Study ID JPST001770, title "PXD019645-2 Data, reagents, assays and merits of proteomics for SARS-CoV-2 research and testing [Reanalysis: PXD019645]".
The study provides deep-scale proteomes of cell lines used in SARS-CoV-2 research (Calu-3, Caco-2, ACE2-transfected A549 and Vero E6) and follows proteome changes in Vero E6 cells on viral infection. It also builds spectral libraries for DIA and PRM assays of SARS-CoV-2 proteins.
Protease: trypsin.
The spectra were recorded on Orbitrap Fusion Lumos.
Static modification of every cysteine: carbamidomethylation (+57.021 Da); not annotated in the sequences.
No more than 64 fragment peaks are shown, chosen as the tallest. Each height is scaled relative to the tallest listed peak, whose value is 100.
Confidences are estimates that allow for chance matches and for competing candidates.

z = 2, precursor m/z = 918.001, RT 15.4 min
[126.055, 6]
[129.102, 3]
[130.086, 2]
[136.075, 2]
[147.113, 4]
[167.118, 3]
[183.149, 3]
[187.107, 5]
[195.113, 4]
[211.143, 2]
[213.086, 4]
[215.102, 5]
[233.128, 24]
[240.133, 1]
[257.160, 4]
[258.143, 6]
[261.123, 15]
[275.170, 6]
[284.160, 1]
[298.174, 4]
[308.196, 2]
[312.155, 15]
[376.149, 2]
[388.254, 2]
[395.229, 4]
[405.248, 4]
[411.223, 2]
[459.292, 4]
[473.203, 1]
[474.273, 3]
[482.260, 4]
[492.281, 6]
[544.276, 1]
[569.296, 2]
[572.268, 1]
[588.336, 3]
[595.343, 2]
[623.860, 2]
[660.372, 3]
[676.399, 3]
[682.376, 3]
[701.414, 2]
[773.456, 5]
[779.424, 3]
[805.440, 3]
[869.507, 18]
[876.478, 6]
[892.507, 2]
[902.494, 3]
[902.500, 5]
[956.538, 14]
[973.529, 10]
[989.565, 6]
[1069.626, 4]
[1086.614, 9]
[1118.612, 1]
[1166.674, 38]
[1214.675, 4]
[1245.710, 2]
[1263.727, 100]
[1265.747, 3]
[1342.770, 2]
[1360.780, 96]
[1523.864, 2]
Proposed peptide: DVPYPPPLSPAIEAIQK (0.99)
Modified residues: none
Monoisotopic mass: 1833.9877 Da
Bonds covered: 14 of 16
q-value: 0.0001
Stretches of unproven order: D1-V2, P10-A11
Assigned peaks:
| m/z | ion |
|---|---|
| 1263.727 | y12 |
| 1360.780 | y13 |
| 1166.674 | y11 |
| 233.128 | int(PY-CO) |
| 869.507 | y8 |
| 312.155 | b3 |
| 261.123 | int(PY) |
| 956.538 | y9 |
| 258.143 | y2-NH3 |
| 275.170 | y2 |
| 492.281 | int(PPPLS) |
| 187.107 | a2 |
| 215.102 | b2 |
| 459.292 | y4 |
| 1069.626 | y10 |
| 395.229 | int(PPLS) |
| 405.248 | int(PPPL) |
| 195.113 | int(PP) |
| 482.260 | int(PAIEA) |
| 147.113 | y1 |
| 257.160 | y2-H2O |
| 298.174 | int(PLS) |
| 167.118 | int(PP-CO) |
| 588.336 | y5 |
| 183.149 | int(PL-CO) |
| 129.102 | y1-H2O |
| 1245.710 | y12-H2O |
| 595.343 | int(PAIEAI) |
| 388.254 | y3 |
| 136.075 | imm. Y |
| 701.414 | y6 |
| 623.860 | y12-NH3^2+ |
| 211.143 | int(PL) |
| 130.086 | y1-NH3 |
| 1342.770 | y13-H2O |
| 411.223 | int(PAIE) |
| 308.196 | int(PPL) |
| 572.268 | b5 |
| 544.276 | a5 |
| 284.160 | a3 |